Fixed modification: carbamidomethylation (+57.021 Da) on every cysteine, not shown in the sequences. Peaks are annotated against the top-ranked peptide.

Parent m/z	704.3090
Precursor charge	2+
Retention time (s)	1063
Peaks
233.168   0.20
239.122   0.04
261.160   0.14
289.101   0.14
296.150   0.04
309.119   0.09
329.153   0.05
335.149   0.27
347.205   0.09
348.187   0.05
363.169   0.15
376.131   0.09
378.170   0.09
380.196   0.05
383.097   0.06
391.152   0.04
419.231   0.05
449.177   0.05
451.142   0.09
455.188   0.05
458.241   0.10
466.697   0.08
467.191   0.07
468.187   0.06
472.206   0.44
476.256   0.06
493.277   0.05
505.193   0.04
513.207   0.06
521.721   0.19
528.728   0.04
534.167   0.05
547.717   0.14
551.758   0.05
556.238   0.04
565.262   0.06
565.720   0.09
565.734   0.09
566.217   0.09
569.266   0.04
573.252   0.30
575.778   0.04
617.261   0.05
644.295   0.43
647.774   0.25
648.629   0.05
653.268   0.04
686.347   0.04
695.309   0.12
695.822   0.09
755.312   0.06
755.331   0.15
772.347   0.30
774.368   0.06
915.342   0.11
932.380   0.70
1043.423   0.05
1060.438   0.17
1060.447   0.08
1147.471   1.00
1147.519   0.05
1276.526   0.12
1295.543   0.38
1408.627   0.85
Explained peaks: y2 +CR at 335.149; y3 +H at 472.206; y4 +T at 573.252; y5 +A at 644.295; y6 +Q at 772.347; y7 +C at 932.380; y7^2 at 466.697; y8 +Q at 1060.438; y9 +S at 1147.471; y10^2 +F at 647.774; b2 +LF at 261.160; b3 +S at 348.187; b4 +Q at 476.256; b10^2 at 617.261; y3-17 at 455.188; y4-17 at 556.238; y6-17 at 755.331; y6-17^2 at 378.170; y7-17 at 915.342; y8-17 at 1043.423; y8-18^2 at 521.721; y9-17^2 at 565.720; y10-18 at 1276.526; b4-18 at 458.241; b9-17^2 at 528.728; a2 at 233.168; prec-18^2 at 695.309; internal SQC at 376.131; y9-17^2 13C at 566.217
Proposed peptides:
1. LFSQCQATHCR 99%
Theoretical neutral mass: 1406.6183 Da; Share of listed intensity explained: 63%; Neutral mass: 1406.603 Da; Order not shown by the fragments: none

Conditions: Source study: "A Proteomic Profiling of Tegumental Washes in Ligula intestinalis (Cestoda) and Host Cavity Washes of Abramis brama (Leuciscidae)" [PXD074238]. Sample conditions: extract: PBS wash with protease inhibitors. Enzyme: trypsin. Instrument used: timsTOF Pro.